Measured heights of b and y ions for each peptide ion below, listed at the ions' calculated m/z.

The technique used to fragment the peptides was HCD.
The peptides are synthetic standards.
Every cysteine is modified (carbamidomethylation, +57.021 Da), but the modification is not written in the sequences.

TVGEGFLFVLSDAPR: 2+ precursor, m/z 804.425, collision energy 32
175.119 / 40 y1
201.123 / 330 b2
258.145 / 140 b3
272.172 / 150 y2
343.209 / 370 y3
387.187 / 60 b4
444.209 / 20 b5
458.236 / 100 y4
545.268 / 420 y5
591.277 / 40 b6
658.352 / 559 y6
704.361 / 40 b7
757.420 / 529 y7
851.430 / 20 b8
904.489 / 999 y8
1017.573 / 689 y9
1164.641 / 190 y10
1221.663 / 460 y11
1350.705 / 80 y12
1407.727 / 589 y13

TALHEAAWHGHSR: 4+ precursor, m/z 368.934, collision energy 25
173.092 / 80 b2
175.119 / 30 y1
200.109 / 20 y3++
212.121 / 20 b4++
228.619 / 50 y4++
262.151 / 40 y2
297.149 / 180 y5++
390.188 / 80 y6++
396.520 / 999 y10+++
399.210 / 80 y3
425.707 / 80 y7++
434.215 / 569 y11+++
456.231 / 420 y4
457.894 / 629 y12+++
461.226 / 180 y8++
525.747 / 360 y9++
593.290 / 160 y5
594.276 / 330 y10++
650.818 / 10 y11++
779.370 / 40 y6
850.407 / 20 y7
921.444 / 30 y8
1050.486 / 10 y9

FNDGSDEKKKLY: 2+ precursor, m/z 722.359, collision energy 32
182.081 / 230 y1
262.119 / 559 b2
295.165 / 440 y2
377.146 / 360 b3
423.260 / 360 y3
534.290 / 509 y9++
551.355 / 220 y4
575.280 / 340 b10++
591.804 / 470 y10++
631.822 / 999 b11++
636.226 / 110 b6
648.825 / 490 y11++
679.450 / 150 y5
808.493 / 180 y6
923.520 / 170 y7
1010.552 / 110 y8
1021.458 / 300 b9
1067.573 / 340 y9
1149.553 / 250 b10
1182.600 / 549 y10

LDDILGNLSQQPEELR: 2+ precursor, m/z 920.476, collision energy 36
175.119 / 160 y1
229.118 / 190 b2
288.203 / 240 y2
344.145 / 999 b3
417.246 / 100 y3
457.229 / 180 b4
546.288 / 20 y4
570.313 / 20 b5
627.335 / 40 b6
643.341 / 559 y5
741.378 / 30 b7
771.400 / 150 y6
854.462 / 30 b8
899.458 / 140 y7
986.490 / 569 y8
1099.574 / 200 y9
1213.617 / 120 y10
1270.639 / 609 y11
1383.723 / 230 y12

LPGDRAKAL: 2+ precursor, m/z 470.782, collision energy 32
132.102 / 40 y1
203.139 / 70 y2
211.144 / 20 b2
369.716 / 20 b7++
405.235 / 120 b8++
414.240 / 999 y8++
558.372 / 30 y5
673.399 / 20 y6
730.421 / 270 y7
738.426 / 50 b7
809.463 / 20 b8
827.473 / 350 y8

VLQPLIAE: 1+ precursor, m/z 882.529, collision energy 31
148.060 / 80 y1
213.160 / 240 b2
219.098 / 70 y2
332.182 / 160 y3
341.218 / 430 b3
438.271 / 120 b4
445.266 / 30 y4
542.318 / 999 y5
551.355 / 250 b5
664.439 / 130 b6
670.377 / 40 y6
735.476 / 40 b7